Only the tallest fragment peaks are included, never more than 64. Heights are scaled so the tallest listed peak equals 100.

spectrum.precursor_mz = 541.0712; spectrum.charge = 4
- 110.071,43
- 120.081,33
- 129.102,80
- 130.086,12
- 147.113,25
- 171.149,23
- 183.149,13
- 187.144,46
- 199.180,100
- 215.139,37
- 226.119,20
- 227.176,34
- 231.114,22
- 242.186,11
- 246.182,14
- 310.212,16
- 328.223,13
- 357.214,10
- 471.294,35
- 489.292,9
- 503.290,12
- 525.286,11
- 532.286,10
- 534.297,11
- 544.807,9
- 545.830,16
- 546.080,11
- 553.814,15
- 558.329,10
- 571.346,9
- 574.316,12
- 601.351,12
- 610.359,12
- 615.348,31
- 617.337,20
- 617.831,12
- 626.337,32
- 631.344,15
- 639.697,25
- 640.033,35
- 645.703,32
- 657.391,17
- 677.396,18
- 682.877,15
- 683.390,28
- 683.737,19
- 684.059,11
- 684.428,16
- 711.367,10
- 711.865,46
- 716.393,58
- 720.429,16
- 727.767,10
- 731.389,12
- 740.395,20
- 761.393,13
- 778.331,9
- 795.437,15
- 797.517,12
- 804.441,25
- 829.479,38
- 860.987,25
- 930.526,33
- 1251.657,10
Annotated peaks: 147.113 [y1 +K], 246.182 [y2 +V], 471.294 [y4 +PQ], 558.329 [y5 +S], 615.348 [y6 +G], 716.393 [y7 +T], 829.479 [y8 +L], 930.526 [y9 +T], 534.297 [y10^2 +H], 626.337 [y12^2 +PS], 682.877 [y13^2 +L], 740.395 [y14^2 +D], 804.441 [y15^2 +K], 860.987 [y16^2 +L], 645.703 [y18^3 +TL], 683.390 [y19^3 +L], 227.176 [b2 +LL], 328.223 [b3 +T], 797.517 [b7], 129.102 [y1-H2O], 130.086 [y1-NH3], 357.214 [y3-NH3], 525.286 [y10-H2O^2], 617.337 [y12-H2O^2], 617.831 [y12-NH3^2], 731.389 [y14-H2O^2], 795.437 [y15-H2O^2], 310.212 [b3-H2O], 199.180 [a2], 187.144 [int. LT-CO], 215.139 [int. LT], 226.119 [int. PQ], 242.186 [int. LK], 110.071 [imm. H]
Proposed sequence: LLTLLKDLPSHTLTGSPQVK (prob. 99%)
Modified residues: none
Monoisotopic mass: 2160.2518 Da
Matched intensity: 66%
Taxon: Akkermansia muciniphila
Order not fixed by the main ion series: P9-S10, P17-Q18

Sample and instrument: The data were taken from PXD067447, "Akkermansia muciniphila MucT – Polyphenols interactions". The sample was taken from Akkermansia muciniphila ATCC BAA-835. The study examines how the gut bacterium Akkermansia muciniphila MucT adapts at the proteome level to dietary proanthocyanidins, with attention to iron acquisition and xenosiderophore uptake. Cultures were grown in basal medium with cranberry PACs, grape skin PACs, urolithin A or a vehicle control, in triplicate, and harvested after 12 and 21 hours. Conditions of this sample: strain: MucT (ATCC BAA-835); material: cells; medium: basal medium; treatment: vehicle control; time: 21 h. Proteins were subjected to digestion with trypsin. Tandem mass spectra were obtained on Orbitrap Exploris 480 by means of HCD fragmentation.